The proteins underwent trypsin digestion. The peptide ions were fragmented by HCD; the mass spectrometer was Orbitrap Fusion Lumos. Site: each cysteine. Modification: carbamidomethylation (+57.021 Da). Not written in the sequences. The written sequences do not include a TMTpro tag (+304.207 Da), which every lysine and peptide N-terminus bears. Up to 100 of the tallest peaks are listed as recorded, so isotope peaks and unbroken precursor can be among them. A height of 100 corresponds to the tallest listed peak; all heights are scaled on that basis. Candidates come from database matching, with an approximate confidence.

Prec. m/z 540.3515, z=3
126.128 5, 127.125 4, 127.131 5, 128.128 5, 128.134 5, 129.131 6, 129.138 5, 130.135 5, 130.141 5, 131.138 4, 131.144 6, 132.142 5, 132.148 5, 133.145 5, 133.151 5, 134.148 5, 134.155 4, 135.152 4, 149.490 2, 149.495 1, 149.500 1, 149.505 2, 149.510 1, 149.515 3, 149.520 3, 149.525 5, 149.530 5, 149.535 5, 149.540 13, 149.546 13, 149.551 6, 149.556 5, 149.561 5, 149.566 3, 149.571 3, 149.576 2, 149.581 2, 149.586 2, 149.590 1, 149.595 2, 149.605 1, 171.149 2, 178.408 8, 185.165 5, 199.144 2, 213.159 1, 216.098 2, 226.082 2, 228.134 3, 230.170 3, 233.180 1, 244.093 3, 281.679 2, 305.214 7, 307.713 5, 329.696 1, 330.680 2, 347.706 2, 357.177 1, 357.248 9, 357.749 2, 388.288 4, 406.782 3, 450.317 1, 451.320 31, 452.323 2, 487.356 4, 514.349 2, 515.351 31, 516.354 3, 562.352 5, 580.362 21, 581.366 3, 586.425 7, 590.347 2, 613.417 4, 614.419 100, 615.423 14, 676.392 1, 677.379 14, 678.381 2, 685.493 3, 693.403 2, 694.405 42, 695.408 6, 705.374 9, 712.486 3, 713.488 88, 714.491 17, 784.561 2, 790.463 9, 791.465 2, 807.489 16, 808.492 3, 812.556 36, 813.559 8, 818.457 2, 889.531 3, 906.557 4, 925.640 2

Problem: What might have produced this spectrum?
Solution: PLVVVINEK (secure, 99%)

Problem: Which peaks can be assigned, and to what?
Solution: 126.128 tag reporter; 127.125 tag reporter; 127.131 tag reporter; 128.128 tag reporter; 128.134 tag reporter; 129.131 tag reporter; 129.138 tag reporter; 130.135 tag reporter; 130.141 tag reporter; 131.138 tag reporter; 131.144 tag reporter; 132.142 tag reporter; 132.148 tag reporter; 133.145 tag reporter; 133.151 tag reporter; 134.148 tag reporter; 134.155 tag reporter; 135.152 tag reporter; 171.149 VV-28 internal; 185.165 LV-28 internal; 199.144 VV internal; 213.159 LV internal; 216.098 NE-28 internal; 226.082 NE-18 internal; 228.134 IN internal; 244.093 NE internal; 281.679 y(2)-18(2+); 305.214 whole tag; 347.706 y(3)(2+); 357.177 INE internal; 451.320 y(1); 452.323 y(1) M+1; 487.356 a(2); 515.351 b(2); 516.354 b(2) M+1; 562.352 y(2)-18; 580.362 y(2); 581.366 y(2) M+1; 586.425 a(3); 614.419 b(3); 615.423 b(3) M+1; 676.392 y(3)-18; 677.379 y(3)-17; 678.381 y(3)-17 M+1; 685.493 a(4); 694.405 y(3); 695.408 y(3) M+1; 713.488 b(4); 714.491 b(4) M+1; 784.561 a(5); 790.463 y(4)-17; 791.465 y(4)-17 M+1; 807.489 y(4); 808.492 y(4) M+1; 812.556 b(5); 813.559 b(5) M+1; 889.531 y(5)-17; 906.557 y(5); 925.640 b(6)

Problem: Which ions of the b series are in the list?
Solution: b2, b3, b4, b5 and b6.

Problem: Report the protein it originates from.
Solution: UDP-N-acetylglucosamine transferase subunit ALG13 (ALG13, Q9NP73), residues 95 to 103.

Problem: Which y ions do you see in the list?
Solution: y1, y2, y3, y4 and y5.

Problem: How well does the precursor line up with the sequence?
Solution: Calculated m/z: 540.3511; error: +0.7 ppm.